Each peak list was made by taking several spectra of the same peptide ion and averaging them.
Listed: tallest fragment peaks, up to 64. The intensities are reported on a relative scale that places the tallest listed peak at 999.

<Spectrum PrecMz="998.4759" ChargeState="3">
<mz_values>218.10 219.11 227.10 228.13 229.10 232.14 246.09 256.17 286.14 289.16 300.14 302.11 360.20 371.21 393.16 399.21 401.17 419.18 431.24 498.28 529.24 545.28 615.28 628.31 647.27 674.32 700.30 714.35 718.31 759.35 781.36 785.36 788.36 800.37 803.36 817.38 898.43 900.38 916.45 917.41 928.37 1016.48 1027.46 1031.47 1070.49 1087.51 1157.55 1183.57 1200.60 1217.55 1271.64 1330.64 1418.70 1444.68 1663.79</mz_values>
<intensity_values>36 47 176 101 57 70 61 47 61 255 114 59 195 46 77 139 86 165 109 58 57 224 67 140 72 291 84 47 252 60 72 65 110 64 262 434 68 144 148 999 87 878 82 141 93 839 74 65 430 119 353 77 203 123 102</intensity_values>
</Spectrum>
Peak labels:
| m/z | ion |
|---|---|
| 232.14 | y_2 +GR |
| 289.16 | y_3 +G |
| 360.20 | y_4 +A |
| 431.24 | y_5 +A |
| 545.28 | y_6 +N |
| 674.32 | y_7 +E |
| 803.36 | y_8 +E |
| 917.41 | y_9 +N |
| 1016.48 | y_10 +V |
| 1087.51 | y_11 +A |
| 1200.60 | y_12 +L |
| 1271.64 | y_13 +A |
| 1418.70 | y_14 +F |
| 1663.79 | y_16 +NM |
| 419.18 | b_4 |
| 647.27 | b_6 +PM |
| 718.31 | b_7 +A |
| 817.38 | b_8 +V |
| 916.45 | b_9 +V |
| 1031.47 | b_10 +D |
| 1217.55 | b_11 +W |
| 1330.64 | b_12 +I |
| 1444.68 | b_13 +N |
| 785.36 | y_8-H2O |
| 900.38 | y_9-NH3 |
| 1070.49 | y_11-NH3 |
| 1183.57 | y_12-NH3 |
| 286.14 | b_3-H2O |
| 700.30 | b_7-H2O |
| 898.43 | b_9-H2O |
| 218.10 | int. NM-CO |
| 219.11 | int. FA |
| 228.13 | int. IN |
| 229.10 | int. PM |
| 246.09 | int. NM |
| 256.17 | int. ALA |
| 300.14 | int. PMA |
| 302.11 | int. DW |
| 393.16 | int. NMF |
| 399.21 | int. PMAV |
| 498.28 | int. PMAVV |
| 529.24 | int. DWIN |
Putative peptide: TTTDPMAVVDWINMFALAVNEENAAGGR, high
Modifications: none
Chemical formula: C129H201N35O43S2
Monoisotopic mass: 2992.4059 Da
Cleavages seen: 22 of 27
From protein: L-serine dehydratase 2 (sdaB, P30744)
Species: Escherichia coli
Residues whose order the peaks leave open: T1-D4, P5-M6, G27-R28

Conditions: The sample derives from Escherichia coli. Spectra were acquired by HCD fragmentation.